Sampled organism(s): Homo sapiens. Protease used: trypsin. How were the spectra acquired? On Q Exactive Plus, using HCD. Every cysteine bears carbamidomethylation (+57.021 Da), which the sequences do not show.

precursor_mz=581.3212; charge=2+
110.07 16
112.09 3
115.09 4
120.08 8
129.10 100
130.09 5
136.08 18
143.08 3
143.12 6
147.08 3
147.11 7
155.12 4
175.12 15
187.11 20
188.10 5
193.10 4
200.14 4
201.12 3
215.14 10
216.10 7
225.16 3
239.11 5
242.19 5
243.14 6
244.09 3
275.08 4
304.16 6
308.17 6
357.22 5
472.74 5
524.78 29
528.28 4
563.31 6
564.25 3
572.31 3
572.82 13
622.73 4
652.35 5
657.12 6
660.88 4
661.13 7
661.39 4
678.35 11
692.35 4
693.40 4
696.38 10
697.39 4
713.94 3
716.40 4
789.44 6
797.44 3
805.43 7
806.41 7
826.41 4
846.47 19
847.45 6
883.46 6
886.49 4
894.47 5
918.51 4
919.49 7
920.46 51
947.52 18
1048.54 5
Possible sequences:
#1 IKDLESELSK	0.99
Chemical formula: C50H88N12O19
Intensity explained: 42%
Backbone bonds with an ion: 6 of 9
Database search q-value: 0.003
Source protein: Ankyrin repeat domain-containing protein 26 (ANKRD26, Q9UPS8)
Position in protein: 1530-1539
Taxon: Homo sapiens
Measured neutral mass: 1160.628 Da
Residues the ladder does not order: S6-S9
Labelled peaks: 129.10 [y1-H2O]; 130.09 [y1-NH3]; 147.11 [y1]; 225.16 [b2-NH3]; 242.19 [b2]; 357.22 [b3]; 524.78 [y9++]; 563.31 [y5]; 572.31 [prec-H2O++]; 572.82 [prec-NH3++]; 692.35 [y6]; 805.43 [y7]; 920.46 [y8]; 1048.54 [y9]